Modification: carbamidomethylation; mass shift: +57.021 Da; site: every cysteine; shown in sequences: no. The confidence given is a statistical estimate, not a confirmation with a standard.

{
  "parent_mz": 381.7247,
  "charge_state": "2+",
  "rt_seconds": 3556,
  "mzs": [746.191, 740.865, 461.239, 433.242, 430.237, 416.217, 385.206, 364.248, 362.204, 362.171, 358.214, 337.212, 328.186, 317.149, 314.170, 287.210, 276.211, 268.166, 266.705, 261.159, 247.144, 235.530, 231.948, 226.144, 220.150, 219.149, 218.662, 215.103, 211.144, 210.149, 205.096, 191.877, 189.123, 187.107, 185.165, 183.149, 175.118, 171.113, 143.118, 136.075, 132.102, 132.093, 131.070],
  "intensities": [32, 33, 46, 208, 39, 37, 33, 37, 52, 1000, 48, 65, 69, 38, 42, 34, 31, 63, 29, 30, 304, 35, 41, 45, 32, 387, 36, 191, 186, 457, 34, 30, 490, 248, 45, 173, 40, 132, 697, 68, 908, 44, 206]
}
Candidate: FVDVLGL
Estimated probability: 95%
Next best: none
PTMs: none
Formula: C37H59N7O10
Theoretical neutral mass: 761.4323 Da
Matched intensity: 60%
Bond coverage: 5 of 6
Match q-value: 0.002
Protein match: Ubiquitin carboxyl-terminal hydrolase isozyme L1 (UCHL1, P09936)
Measured neutral mass: 761.435 Da
Specificity: one end was not made by the enzyme
Order taken from the database: F1-V2
Annotated peaks:
- y1, 132.102
- y2, 189.123
- b2, 247.144
- b3, 362.171
- b4, 461.239
- y2-H2O, 171.113
- a2, 219.149
- a4, 433.242
- internal VD-CO, 187.107
- internal VD, 215.103
- internal VDV, 314.170
- internal DVL, 328.186
- internal DVLG, 385.206
- a2 isotope, 220.150

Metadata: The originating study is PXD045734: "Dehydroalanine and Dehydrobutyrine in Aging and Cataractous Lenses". Sample: Homo sapiens. Proteolysis: trypsin. Measured on Q Exactive (HCD).